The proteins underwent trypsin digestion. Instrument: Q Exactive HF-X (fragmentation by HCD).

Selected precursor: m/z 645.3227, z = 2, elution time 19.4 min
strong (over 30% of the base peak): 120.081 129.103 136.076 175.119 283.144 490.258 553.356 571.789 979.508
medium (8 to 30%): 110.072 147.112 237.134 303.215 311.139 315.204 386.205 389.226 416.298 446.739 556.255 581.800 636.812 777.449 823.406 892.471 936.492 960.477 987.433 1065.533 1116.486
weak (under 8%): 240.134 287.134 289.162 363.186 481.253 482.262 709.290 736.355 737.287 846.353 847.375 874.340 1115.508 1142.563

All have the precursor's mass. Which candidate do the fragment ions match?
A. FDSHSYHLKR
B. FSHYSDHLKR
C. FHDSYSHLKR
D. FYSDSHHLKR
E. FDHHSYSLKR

Answer: D (FYSDSHHLKR). For the b and y ions, the match counts are 10 for A, 10 for B, 10 for C, 16 for D and 8 for E.

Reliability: 99%
Assigned peaks:
175.119 → y1
283.144 → a2
979.508 → y8
120.081 → immonium F
136.076 → immonium Y
571.789 → y9^2
553.356 → y4
490.258 → y8^2
636.812 → parent-17^2
110.072 → immonium H
777.449 → y6
311.139 → b2
416.298 → y3
303.215 → y2
389.226 → y6^2
892.471 → y7
987.433 → b8
446.739 → y7^2
1142.563 → y9
874.340 → b7
737.287 → b6
846.353 → a7
481.253 → y8-18^2
709.290 → a6